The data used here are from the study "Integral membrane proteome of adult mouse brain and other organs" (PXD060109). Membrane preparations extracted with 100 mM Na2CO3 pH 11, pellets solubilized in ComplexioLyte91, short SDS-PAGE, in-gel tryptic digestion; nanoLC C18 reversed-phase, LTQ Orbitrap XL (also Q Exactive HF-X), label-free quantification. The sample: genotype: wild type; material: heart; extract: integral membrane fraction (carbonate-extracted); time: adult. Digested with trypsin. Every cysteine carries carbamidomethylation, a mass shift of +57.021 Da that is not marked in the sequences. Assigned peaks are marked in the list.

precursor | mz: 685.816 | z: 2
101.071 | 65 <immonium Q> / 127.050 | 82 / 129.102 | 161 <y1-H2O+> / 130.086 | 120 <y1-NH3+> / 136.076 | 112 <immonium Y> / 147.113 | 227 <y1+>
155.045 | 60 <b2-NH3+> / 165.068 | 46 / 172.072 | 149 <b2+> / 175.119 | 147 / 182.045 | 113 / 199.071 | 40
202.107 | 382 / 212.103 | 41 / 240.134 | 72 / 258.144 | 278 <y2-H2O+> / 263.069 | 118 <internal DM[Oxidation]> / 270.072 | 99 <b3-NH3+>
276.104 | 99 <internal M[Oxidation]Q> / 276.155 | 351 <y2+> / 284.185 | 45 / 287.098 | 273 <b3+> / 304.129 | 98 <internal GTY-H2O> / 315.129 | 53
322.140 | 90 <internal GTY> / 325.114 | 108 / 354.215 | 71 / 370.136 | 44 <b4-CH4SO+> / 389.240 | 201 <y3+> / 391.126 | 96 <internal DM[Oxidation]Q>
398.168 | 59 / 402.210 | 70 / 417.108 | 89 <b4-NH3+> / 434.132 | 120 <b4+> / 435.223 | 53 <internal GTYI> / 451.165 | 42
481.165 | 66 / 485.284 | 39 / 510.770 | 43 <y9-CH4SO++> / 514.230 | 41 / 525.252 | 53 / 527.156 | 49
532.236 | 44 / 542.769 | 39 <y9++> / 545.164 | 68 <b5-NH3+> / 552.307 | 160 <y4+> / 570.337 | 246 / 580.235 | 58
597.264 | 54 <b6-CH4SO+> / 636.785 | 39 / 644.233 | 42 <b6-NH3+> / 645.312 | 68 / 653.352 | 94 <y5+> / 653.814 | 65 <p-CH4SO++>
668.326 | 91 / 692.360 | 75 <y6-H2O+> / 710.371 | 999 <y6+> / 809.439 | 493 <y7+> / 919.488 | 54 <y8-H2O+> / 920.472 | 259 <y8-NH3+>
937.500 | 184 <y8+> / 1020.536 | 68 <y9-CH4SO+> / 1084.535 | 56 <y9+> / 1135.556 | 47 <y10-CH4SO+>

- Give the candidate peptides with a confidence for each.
  GNDM[Oxidation]QVGTYIEK
Probability correct: 99%